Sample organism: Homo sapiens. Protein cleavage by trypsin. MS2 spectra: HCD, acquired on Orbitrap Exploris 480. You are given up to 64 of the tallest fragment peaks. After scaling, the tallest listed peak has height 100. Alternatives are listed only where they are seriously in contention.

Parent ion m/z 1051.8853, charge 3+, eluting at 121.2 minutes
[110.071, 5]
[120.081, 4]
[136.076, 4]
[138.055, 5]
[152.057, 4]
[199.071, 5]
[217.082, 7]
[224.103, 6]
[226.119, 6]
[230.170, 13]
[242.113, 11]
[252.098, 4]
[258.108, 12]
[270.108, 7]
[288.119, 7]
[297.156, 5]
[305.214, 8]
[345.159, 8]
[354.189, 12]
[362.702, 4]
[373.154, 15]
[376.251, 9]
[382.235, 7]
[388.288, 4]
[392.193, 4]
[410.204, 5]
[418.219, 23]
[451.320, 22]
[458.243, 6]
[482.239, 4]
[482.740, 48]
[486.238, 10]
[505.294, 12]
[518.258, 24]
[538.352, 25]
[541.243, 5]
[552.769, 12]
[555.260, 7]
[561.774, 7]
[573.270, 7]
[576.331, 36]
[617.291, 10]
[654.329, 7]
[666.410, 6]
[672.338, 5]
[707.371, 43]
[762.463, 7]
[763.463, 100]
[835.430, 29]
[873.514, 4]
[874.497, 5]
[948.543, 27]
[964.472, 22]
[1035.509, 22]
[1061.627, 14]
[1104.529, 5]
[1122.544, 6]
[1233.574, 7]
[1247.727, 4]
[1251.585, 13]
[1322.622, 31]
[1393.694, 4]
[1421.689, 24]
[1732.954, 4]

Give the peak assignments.
y1+ +K(tmtpro) at 451.320 | y2+ +S at 538.352 | y3+ +Q at 666.410 | y4+ +P at 763.463 | y4++ at 382.235 | y6+ +GQ at 948.543 | y7+ +L at 1061.627 | y9+ +SV at 1247.727 | y14+ at 1732.954 | b1+ +(tmtpro)-A at 376.251 | b2+ +E at 505.294 | b3+ +A at 576.331 | b4+ +M at 707.371 | b5+ +Q at 835.430 | b6+ +E at 964.472 | b7+ +A at 1035.509 | b8+ +S at 1122.544 | b9+ +E at 1251.585 | b10+ +A at 1322.622 | b11+ +V at 1421.689 | y5-H2O+ at 873.514 | y5-NH3+ at 874.497 | b8-H2O+ at 1104.529 | b9-H2O+ at 1233.574 | a11+ at 1393.694 | int(SE-H2O) at 199.071 | int(SE) at 217.082 | int(PSG-H2O) at 224.103 | int(QP) at 226.119 | int(PSG) at 242.113 | int(QE) at 258.108 | int(EAS-H2O) at 270.108 | int(EAS) at 288.119 | int(PSGM) at 373.154 | int(PSGML) at 486.238 | int(PSGMLS) at 573.270 | tag ion at 305.214

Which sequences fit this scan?
* (tmtpro)-AEAMQEASEAVPSGMLSVLGQPQSK(tmtpro), probability 99%

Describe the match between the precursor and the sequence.
m/z calculated: 1051.8854. Resulting error: -0.1 ppm.

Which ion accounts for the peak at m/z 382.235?
Peak at m/z 382.235, assigned y4++: the last 4 residues (PQSK), charge 2+.

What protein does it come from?
Malonyl-CoA-acyl carrier protein transacylase, mitochondrial (MCAT, Q8IVS2), residues 179 to 203.

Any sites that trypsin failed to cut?
It has none.